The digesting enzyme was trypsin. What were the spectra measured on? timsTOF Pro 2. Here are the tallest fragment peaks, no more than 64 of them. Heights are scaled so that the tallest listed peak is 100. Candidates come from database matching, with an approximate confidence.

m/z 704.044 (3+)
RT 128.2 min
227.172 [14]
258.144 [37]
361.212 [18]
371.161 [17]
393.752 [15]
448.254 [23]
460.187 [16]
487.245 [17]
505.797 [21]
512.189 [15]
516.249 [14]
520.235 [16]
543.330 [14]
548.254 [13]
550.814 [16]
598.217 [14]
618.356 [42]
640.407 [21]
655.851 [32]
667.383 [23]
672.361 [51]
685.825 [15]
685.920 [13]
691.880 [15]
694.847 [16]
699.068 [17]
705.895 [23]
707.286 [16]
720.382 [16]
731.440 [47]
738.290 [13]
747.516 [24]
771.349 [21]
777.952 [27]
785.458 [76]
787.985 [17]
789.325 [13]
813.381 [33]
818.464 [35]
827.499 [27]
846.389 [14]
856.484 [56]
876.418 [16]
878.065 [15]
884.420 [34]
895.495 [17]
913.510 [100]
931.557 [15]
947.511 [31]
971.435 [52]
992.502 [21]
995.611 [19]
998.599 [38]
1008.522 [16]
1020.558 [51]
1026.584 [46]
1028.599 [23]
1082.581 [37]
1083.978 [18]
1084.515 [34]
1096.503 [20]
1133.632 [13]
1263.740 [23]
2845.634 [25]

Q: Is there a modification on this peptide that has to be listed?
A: The answer is yes: oxidation on M14.

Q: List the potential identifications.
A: RSIVSELAGLLSAM[Oxidation]EYVQK - 99%

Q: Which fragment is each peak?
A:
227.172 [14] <unknown>
258.144 [37] <y2-NH3>
361.212 [18] <unknown>
371.161 [17] <unknown>
393.752 [15] <unknown>
448.254 [23] <b9-H2O 2+>
460.187 [16] <unknown>
487.245 [17] <unknown>
505.797 [21] <unknown>
512.189 [15] <unknown>
516.249 [14] <unknown>
520.235 [16] <internal EYVQ>
543.330 [14] <b5>
548.254 [13] <unknown>
550.814 [16] <unknown>
598.217 [14] <unknown>
618.356 [42] <unknown>
640.407 [21] <unknown>
655.851 [32] <unknown>
667.383 [23] <unknown>
672.361 [51] <b6>
685.825 [15] <unknown>
685.920 [13] <unknown>
691.880 [15] <unknown>
694.847 [16] <unknown>
699.068 [17] <unknown>
705.895 [23] <unknown>
707.286 [16] <unknown>
720.382 [16] <unknown>
731.440 [47] <unknown>
738.290 [13] <unknown>
747.516 [24] <unknown>
771.349 [21] <unknown>
777.952 [27] <unknown>
785.458 [76] <b7>
787.985 [17] <unknown>
789.325 [13] <unknown>
813.381 [33] <y6>
818.464 [35] <unknown>
827.499 [27] <unknown>
846.389 [14] <unknown>
856.484 [56] <b8>
876.418 [16] <unknown>
878.065 [15] <unknown>
884.420 [34] <y7>
895.495 [17] <b9-H2O>
913.510 [100] <b9>
931.557 [15] <unknown>
947.511 [31] <unknown>
971.435 [52] <y8>
992.502 [21] <unknown>
995.611 [19] <unknown>
998.599 [38] <a10>
1008.522 [16] <unknown>
1020.558 [51] <unknown>
1026.584 [46] <b10>
1028.599 [23] <unknown>
1082.581 [37] <unknown>
1083.978 [18] <unknown>
1084.515 [34] <y9>
1096.503 [20] <unknown>
1133.632 [13] <unknown>
1263.740 [23] <unknown>
2845.634 [25] <unknown>